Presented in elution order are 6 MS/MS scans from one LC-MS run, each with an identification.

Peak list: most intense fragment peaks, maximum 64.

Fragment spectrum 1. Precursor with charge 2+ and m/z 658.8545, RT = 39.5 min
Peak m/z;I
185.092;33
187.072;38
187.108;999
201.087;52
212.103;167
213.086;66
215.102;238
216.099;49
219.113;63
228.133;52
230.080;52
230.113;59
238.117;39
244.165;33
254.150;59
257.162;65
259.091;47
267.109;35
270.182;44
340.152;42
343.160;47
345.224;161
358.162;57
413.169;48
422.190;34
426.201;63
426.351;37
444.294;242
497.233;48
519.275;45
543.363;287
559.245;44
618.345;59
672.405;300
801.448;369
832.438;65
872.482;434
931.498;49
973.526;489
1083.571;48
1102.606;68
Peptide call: DVQTAEEVVAVR with an M+1 precursor - 0.90
Bond coverage: 8 of 11
Neutral mass: 1315.694 Da (M+1 peak)
Order not fixed by the main ion series: D1-V2, A10-R12
What each peak is: 187.108 = a2; 973.526 = y9; 872.482 = y8; 801.448 = y7; 672.405 = y6; 543.363 = y5; 444.294 = y4; 215.102 = b2; 212.103 = internal QT-18; 345.224 = y3; 257.162 = y2-17; 426.201 = b4-18; 230.113 = internal QT; 358.162 = internal EEV; 201.087 = internal AE; 228.133 = internal VQ; 497.233 = b5-18; 1083.571 = y10-18; 259.091 = internal EE; 343.160 = b3; 270.182 = internal VVA; 340.152 = internal EEV-18

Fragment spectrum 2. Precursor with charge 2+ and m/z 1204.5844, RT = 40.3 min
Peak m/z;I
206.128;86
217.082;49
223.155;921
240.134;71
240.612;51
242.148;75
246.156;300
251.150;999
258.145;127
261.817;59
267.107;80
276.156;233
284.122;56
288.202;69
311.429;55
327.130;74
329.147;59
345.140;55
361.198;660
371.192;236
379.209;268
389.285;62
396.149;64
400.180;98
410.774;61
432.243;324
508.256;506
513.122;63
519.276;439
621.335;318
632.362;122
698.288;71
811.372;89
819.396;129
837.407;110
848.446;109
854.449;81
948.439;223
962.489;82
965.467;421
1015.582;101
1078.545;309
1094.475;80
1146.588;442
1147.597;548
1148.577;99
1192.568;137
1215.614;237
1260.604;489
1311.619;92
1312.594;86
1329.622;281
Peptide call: HLQELSEQIHETNSELSGVEK with an M+1 precursor - 0.90
Bond coverage: 14 of 20
Neutral mass: 2407.154 Da (M+1 peak)
Order not fixed by the main ion series: H1-L2, S6-E7, E11-T12, S14-E15, G18-V19, E20-K21
What each peak is: 251.150 = b2; 223.155 = a2; 361.198 = b3-18; 508.256 = b4; 519.276 = y5; 965.467 = b8; 432.243 = y4; 621.335 = b5; 1078.545 = b9; 1329.622 = y12; 379.209 = b3; 1215.614 = b10; 371.192 = internal LQE; 276.156 = y2; 948.439 = b8-17; 1192.568 = y11; 819.396 = b7-18; 258.145 = y2-18; 632.362 = y6; 837.407 = b7; 848.446 = y8; 1311.619 = y12-18; 1312.594 = y12-17; 962.489 = y9; 267.107 = internal HE; 242.148 = internal LQ; 327.130 = internal SEQ-18; 345.140 = internal SEQ; 217.082 = internal SE

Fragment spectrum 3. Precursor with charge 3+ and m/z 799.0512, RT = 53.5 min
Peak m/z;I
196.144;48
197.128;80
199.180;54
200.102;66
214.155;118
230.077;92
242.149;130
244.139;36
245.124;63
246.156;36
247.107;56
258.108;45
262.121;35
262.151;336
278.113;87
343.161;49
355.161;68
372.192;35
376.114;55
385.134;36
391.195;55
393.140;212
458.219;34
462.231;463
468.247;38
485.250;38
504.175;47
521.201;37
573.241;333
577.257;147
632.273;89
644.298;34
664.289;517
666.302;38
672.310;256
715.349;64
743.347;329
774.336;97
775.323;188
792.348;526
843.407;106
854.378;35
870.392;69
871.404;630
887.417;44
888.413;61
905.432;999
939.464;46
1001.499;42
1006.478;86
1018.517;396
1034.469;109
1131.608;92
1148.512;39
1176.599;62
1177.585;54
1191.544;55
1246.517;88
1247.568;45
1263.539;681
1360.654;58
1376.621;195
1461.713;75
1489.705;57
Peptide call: WRDDVAQYNDLILQSDAESR with an M+1 precursor - 0.99
Bond coverage: 16 of 19
Neutral mass: 2394.132 Da (M+1 peak)
Order not fixed by the main ion series: W1-D3, S19-R20
What each peak is: 905.432 = y8; 1263.539 = b10; 871.404 = b7; 792.348 = y7; 664.289 = y6; 462.231 = y4; 1018.517 = y9; 262.151 = y2; 573.241 = b4; 743.347 = b6; 672.310 = b5; 393.140 = internal YND; 1376.621 = b11; 775.323 = y7-17; 577.257 = y5; 242.149 = internal LQ; 214.155 = internal LQ-28; 1034.469 = b8; 843.407 = a7; 774.336 = y7-18; 1131.608 = y10; 230.077 = internal ND; 632.273 = b10^2+; 1246.517 = b10-17; 278.113 = internal YN; 1006.478 = a8; 1461.713 = a12; 200.102 = internal AQ; 715.349 = a6; 245.124 = y2-17; 888.413 = y8-17; 1489.705 = b12; 391.195 = y3; 343.161 = internal NDL; 887.417 = y8-18; 1001.499 = y9-17; 1148.512 = b9; 521.201 = internal QYND; 244.139 = y2-18; 854.378 = b7-17; 458.219 = b3

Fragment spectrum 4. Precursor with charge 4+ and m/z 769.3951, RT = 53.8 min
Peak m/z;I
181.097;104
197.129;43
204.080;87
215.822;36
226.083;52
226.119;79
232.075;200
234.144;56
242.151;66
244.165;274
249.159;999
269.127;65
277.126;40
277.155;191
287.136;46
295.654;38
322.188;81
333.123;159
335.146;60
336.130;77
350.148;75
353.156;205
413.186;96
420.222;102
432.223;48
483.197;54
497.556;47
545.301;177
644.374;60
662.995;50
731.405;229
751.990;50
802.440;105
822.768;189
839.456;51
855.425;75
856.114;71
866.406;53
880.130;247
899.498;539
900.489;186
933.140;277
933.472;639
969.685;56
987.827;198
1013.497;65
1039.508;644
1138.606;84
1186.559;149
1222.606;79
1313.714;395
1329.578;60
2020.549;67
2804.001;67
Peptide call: LYC(cam)ATPQQRDELERPAFVPASVLQER with an M+1 precursor - 0.90
Bond coverage: 9 of 25
Neutral mass: 3073.551 Da (M+1 peak)
Order not fixed by the main ion series: L1-Y2, C3-A4, T5-R14, P15-V18, Q24-R26
What each peak is: 249.159 = a2; 933.472 = y24^3+ isotope; 899.498 = y8; 1313.714 = y12; 933.140 = y24^3+; 731.405 = y6; 277.155 = b2; 545.301 = y4; 333.123 = internal C(cam)AT; 802.440 = y7; 856.114 = y22^3+; 644.374 = y5; 432.223 = y3; 287.136 = y2-17

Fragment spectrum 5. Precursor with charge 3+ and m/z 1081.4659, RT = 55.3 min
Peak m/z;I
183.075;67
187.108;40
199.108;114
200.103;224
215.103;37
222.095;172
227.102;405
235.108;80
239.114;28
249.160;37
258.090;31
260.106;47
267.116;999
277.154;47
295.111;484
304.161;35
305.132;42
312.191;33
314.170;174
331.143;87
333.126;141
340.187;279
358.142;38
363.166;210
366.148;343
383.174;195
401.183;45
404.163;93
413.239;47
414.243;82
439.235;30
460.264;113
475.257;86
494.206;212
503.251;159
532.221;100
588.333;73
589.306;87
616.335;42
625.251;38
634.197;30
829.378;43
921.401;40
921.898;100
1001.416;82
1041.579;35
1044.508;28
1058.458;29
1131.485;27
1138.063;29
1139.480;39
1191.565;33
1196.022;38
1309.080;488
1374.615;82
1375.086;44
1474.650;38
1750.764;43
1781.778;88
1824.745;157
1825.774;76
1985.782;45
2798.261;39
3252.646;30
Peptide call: MYAQMPEIYLC(cam)PC(cam)C(cam)SEFSKQEERER with an M+1 precursor - 0.90
Bond coverage: 11 of 24
Neutral mass: 3241.376 Da (M+1 peak)
Order not fixed by the main ion series: M1-Y2, P6-E7, Y9-L10, P12-E21, E24-R25
What each peak is: 267.116 = a2; 1309.080 = y20^2+; 295.111 = b2; 227.102 = internal PE; 366.148 = b3; 340.187 = internal PEI; 200.103 = internal AQ; 494.206 = b4; 363.166 = internal YAQ; 503.251 = internal PEIY; 1824.745 = y14-17; 199.108 = internal PE-28; 460.264 = y3; 921.898 = y14^2+ isotope; 589.306 = y4; 331.143 = internal AQM; 1001.416 = y15^2+; 1374.615 = y21^2+; 235.108 = internal YA; 260.106 = internal QM; 277.154 = internal IY; 829.378 = y6-17; 616.335 = internal PEIYL; 921.401 = y14^2+; 1139.480 = y17^2+; 625.251 = b5; 358.142 = internal MPE; 1196.022 = y18^2+; 249.160 = internal IY-28; 304.161 = y2; 1191.565 = y9-17; 258.090 = internal C(cam)P; 634.197 = internal PC(cam)C(cam)SE; 1044.508 = y8-17

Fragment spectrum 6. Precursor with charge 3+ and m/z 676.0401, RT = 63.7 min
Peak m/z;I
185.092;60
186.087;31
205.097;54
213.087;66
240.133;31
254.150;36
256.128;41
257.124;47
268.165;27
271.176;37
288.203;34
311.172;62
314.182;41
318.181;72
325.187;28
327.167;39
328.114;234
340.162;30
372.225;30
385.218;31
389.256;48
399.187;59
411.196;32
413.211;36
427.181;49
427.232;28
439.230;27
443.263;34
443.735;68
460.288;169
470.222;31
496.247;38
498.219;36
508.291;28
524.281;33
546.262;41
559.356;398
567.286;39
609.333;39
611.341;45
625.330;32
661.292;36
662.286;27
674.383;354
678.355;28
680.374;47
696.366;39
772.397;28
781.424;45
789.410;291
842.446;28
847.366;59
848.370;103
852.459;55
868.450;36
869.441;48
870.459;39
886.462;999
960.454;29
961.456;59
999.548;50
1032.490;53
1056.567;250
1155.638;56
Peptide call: GVGGAALTATAVGLPDDVATLR with an M+1 precursor - 0.99
Bond coverage: 10 of 21
Neutral mass: 2025.098 Da (M+1 peak)
Order not fixed by the main ion series: G1-A6, L7-A11, A19-T20, L21-R22
What each peak is: 886.462 = y8; 559.356 = y5; 674.383 = y6; 789.410 = y7; 1056.567 = y10; 328.114 = internal PDD; 460.288 = y4; 443.735 = y8^2+; 213.087 = internal PD; 185.092 = internal PD-28; 1155.638 = y11; 852.459 = b11-18; 999.548 = y9; 427.181 = internal PDDV; 869.441 = y8-17; 257.124 = internal GGAA; 680.374 = b9-18; 781.424 = b10-18; 870.459 = b11; 609.333 = b8-18; 271.176 = y2-17; 413.211 = b6; 498.219 = internal PDDVA; 868.450 = y8-18; 443.263 = y4-17; 288.203 = y2; 186.087 = internal GGA; 385.218 = a6; 372.225 = y3-17; 508.291 = b7-18; 268.165 = internal GLP

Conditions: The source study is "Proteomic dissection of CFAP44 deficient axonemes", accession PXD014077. Origin (species): Leishmania mexicana MHOM/GT/2001/U1103. Experimental condition: strain: MHOM/GT/2001/U1103 Cas9 T7; material: flagellar skeletons (axonemes) of promastigotes; genotype: parental (Cas9 T7); extract: detergent- and salt-insoluble flagellar skeleton fraction. Cleaved with trypsin. The mass spectrometer used was Q Exactive, with HCD as the fragmentation method.